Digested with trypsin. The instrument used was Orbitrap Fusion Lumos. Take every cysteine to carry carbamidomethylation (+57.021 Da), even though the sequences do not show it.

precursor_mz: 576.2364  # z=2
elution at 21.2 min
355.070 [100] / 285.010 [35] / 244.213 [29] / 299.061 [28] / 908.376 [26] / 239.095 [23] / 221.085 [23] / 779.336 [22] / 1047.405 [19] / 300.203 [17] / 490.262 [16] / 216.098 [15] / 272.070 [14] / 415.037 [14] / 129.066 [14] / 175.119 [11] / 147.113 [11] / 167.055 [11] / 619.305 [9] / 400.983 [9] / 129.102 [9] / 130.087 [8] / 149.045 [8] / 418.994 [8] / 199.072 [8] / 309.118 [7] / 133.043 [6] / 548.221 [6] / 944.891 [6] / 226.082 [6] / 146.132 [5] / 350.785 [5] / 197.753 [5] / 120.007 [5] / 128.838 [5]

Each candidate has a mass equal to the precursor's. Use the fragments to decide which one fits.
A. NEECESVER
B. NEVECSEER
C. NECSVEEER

It is A, NEECESVER. Tally of matched b and y ions: 5 for A, 2 for B and 2 for C.

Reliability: 99%
Assignments:
* 133.043 = immonium C(cam)
* 175.119 = y1
* 216.098 = a2
* 226.082 = b2-H2O
* 490.262 = y4
* 619.305 = y5
* 779.336 = y6
* 908.376 = y7